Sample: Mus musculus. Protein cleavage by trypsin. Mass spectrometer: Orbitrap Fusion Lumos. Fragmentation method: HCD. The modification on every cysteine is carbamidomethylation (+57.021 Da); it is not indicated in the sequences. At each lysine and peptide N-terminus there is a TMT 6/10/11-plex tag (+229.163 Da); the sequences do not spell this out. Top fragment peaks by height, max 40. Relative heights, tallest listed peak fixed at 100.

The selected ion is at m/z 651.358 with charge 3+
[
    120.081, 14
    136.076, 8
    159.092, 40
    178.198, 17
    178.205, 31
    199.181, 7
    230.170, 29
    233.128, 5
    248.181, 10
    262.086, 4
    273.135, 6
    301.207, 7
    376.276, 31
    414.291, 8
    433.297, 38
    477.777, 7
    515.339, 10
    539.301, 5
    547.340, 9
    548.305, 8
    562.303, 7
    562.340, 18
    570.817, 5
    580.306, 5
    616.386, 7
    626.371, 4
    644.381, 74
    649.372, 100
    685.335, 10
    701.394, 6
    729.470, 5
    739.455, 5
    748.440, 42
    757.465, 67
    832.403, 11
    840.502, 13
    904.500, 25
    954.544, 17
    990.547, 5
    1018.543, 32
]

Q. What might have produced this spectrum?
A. ALTELM[Oxidation]NWVSEGK (confidence 99%)

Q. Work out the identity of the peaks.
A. {"immonium W": 159.092, "tag ion": 230.170, "M[Oxidation]N internal": 262.086, "b1": 301.207, "y1": 376.276, "b2": 414.291, "y2": 433.297, "b3": 515.339, "y3": 562.340, "a4": 616.386, "b4-18": 626.371, "b4": 644.381, "y4": 649.372, "a5": 729.470, "b5-18": 739.455, "y5": 748.440, "b5": 757.465, "b6-64": 840.502, "b6": 904.500, "b7-64": 954.544, "a7": 990.547, "b7": 1018.543}

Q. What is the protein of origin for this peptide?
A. Prostaglandin reductase 1 (Ptgr1, Q91YR9), residues 283 to 295.